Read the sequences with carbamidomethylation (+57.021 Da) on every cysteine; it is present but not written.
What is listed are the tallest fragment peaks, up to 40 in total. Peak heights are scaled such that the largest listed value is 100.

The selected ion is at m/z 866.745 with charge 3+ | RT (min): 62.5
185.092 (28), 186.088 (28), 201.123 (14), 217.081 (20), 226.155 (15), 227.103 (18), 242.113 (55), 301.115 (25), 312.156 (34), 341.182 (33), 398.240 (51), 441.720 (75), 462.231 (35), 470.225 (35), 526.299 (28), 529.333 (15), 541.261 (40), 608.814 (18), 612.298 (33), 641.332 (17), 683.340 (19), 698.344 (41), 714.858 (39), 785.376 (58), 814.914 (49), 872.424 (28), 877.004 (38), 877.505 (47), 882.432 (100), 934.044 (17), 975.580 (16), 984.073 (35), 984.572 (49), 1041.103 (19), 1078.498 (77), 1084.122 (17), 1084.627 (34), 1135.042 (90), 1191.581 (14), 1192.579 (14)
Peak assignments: 1135.042 = y20++, 1078.498 = y19++, 814.914 = y15++, 714.858 = y13++, 462.231 = y4+, 312.156 = b3-H2O+, 872.424 = y16++, 217.081 = b2+, 608.814 = y11++, 1191.581 = y21++
Ranking:
1) DTILD(-h2o)WEDSLPDRDLALADEASR [30%]
2) DTILDWE(-h2o)DSLPDRDLALADEASR [10%]
Same sequence; the site is what is uncertain.

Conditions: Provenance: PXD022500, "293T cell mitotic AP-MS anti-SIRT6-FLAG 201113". The sample material stems from Homo sapiens. Conditions of this sample: strain: HEK293T; material: cells; treatment: paclitaxel (mitotic arrest); time: mitosis; medium: DMEM with 10% fetal bovine serum; extract: anti-FLAG immunoprecipitation, in-gel digest. Digestion of the proteins employed trypsin. Instrument used: Q Exactive HF. Fragmentation used: HCD.